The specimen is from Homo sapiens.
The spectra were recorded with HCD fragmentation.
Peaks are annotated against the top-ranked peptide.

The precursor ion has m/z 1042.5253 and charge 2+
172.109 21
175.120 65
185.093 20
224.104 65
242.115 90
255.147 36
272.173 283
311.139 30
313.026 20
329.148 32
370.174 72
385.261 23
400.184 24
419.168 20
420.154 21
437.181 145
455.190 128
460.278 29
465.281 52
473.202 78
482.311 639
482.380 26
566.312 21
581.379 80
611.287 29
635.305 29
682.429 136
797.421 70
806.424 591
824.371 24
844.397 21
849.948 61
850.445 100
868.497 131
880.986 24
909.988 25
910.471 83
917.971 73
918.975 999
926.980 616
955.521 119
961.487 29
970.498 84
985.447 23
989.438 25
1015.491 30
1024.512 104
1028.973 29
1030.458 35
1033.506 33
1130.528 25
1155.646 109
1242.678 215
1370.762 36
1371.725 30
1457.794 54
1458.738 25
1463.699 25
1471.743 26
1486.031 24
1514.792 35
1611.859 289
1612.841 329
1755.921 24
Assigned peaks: y1 +R 175.12; y2 +P 272.17; y3 +I 385.26; y4 +P 482.31; y5 +V 581.38; y6 +T 682.43; y8 +GE 868.50; y9 +S 955.52; y11 +LS 1155.65; y12 +S 1242.68; y15 +GSQ 1514.79; y16 +P 1611.86; y16++ 806.42; y17++ +S 849.95; y19++ +PG 926.98; y20++ +S 970.50; b4 329.15; b6 +GS 473.20; y2-NH3 255.15; y4-NH3 465.28; y16-H2O++ 797.42; y19-H2O++ 917.97; y20-H2O++ 961.49; b4-H2O 311.14; b6-H2O 455.19; int(SP) 185.09; int(SPG-H2O) 224.10; int(SPG) 242.12; int(PGSQ) 370.17; y17++ isotope 850.45
ID: GSSPGSPGSQSLSSGETVPIPR
Posterior probability: 0.99
Mods: none
Formula: C86H142N26O34
Calculated mass: 2083.0182 Da
Precursor mass error: +8.6 ppm
Matched intensity: 64%
From protein: F-box only protein 42 (FBXO42, Q6P3S6)
Location: 582-603
Taxon: Homo sapiens
Measured neutral mass: 2083.036 Da